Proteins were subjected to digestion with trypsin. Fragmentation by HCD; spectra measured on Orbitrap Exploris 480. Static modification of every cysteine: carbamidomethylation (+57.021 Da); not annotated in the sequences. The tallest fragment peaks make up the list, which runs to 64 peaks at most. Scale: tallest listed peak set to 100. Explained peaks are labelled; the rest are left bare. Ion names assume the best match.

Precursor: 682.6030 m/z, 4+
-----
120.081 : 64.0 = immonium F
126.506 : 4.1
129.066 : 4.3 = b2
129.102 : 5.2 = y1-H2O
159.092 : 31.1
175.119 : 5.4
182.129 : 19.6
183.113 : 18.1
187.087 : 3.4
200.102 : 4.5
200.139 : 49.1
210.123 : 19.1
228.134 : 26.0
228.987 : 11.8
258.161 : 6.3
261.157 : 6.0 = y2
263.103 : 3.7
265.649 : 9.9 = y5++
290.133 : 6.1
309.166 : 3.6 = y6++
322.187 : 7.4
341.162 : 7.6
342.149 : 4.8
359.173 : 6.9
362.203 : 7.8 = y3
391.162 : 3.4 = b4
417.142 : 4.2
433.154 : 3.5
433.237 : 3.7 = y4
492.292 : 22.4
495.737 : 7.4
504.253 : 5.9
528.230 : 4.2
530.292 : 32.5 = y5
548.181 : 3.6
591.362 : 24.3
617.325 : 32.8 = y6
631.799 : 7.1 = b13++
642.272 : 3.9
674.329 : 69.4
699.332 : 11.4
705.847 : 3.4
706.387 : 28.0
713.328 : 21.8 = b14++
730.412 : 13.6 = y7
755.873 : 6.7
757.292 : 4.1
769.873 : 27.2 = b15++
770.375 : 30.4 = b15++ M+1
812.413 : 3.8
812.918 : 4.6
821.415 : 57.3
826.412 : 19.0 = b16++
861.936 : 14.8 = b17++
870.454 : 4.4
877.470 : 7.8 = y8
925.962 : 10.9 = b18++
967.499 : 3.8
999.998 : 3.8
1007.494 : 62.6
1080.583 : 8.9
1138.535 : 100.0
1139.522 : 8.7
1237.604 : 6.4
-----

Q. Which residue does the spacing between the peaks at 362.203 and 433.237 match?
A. The spacing of 71.034 matches alanine (A), whose residue mass is 71.037.

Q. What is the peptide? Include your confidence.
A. AGFDGIELHGAHGYLIAQFLSPATNK
Estimated confidence: 85%
Not ruled out: AGFDGIELHGAHGYLLAQFLSPATNK - 15%
I/L variants: identical fragment masses.
Further peaks fit a co-eluting peptide: QVMWDDVGIFR (2+), giving 175.119 y1; 228.134 b2; 322.187 y2; 359.173 b3; 492.292 y4; 591.362 y5; 706.387 y6; 821.415 y7; 1007.494 y8; 1138.535 y9; 1237.604 y10